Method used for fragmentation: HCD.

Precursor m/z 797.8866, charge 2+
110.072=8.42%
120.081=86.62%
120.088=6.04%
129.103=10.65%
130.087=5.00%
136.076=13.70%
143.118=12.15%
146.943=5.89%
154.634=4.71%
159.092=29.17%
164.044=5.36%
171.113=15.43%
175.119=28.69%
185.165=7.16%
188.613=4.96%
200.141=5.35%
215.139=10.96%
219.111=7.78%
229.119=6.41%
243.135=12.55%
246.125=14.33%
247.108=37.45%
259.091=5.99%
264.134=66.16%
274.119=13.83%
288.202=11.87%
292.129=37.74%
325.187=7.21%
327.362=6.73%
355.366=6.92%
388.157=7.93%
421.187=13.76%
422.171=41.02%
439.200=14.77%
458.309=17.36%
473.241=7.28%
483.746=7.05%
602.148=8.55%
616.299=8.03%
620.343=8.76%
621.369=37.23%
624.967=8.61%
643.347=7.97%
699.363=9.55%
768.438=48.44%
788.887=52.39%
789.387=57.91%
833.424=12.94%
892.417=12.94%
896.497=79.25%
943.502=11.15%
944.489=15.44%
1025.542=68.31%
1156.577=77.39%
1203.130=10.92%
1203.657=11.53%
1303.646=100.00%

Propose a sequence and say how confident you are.
QYFMEQFYGIIR
Confidence: 0.99

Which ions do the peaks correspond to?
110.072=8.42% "?"
120.081=86.62% "immonium F"
120.088=6.04% "?"
129.103=10.65% "?"
130.087=5.00% "?"
136.076=13.70% "immonium Y"
143.118=12.15% "internal GI-CO"
146.943=5.89% "?"
154.634=4.71% "?"
159.092=29.17% "?"
164.044=5.36% "?"
171.113=15.43% "internal GI"
175.119=28.69% "y1"
185.165=7.16% "?"
188.613=4.96% "?"
200.141=5.35% "?"
215.139=10.96% "?"
219.111=7.78% "?"
229.119=6.41% "?"
243.135=12.55% "?"
246.125=14.33% "?"
247.108=37.45% "?"
259.091=5.99% "?"
264.134=66.16% "a2"
274.119=13.83% "b2-H2O"
288.202=11.87% "y2"
292.129=37.74% "b2"
325.187=7.21% "?"
327.362=6.73% "?"
355.366=6.92% "?"
388.157=7.93% "?"
421.187=13.76% "b3-H2O"
422.171=41.02% "b3-NH3"
439.200=14.77% "b3"
458.309=17.36% "y4"
473.241=7.28% "?"
483.746=7.05% "?"
602.148=8.55% "?"
616.299=8.03% "?"
620.343=8.76% "?"
621.369=37.23% "y5"
624.967=8.61% "?"
643.347=7.97% "?"
699.363=9.55% "?"
768.438=48.44% "y6"
788.887=52.39% "precursor-H2O++"
789.387=57.91% "precursor-NH3++"
833.424=12.94% "?"
892.417=12.94% "?"
896.497=79.25% "y7"
943.502=11.15% "?"
944.489=15.44% "?"
1025.542=68.31% "y8"
1156.577=77.39% "y9"
1203.130=10.92% "?"
1203.657=11.53% "?"
1303.646=100.00% "y10"

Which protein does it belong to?
DNA-dependent protein kinase catalytic subunit (PRKDC, P78527), residues 339 to 350.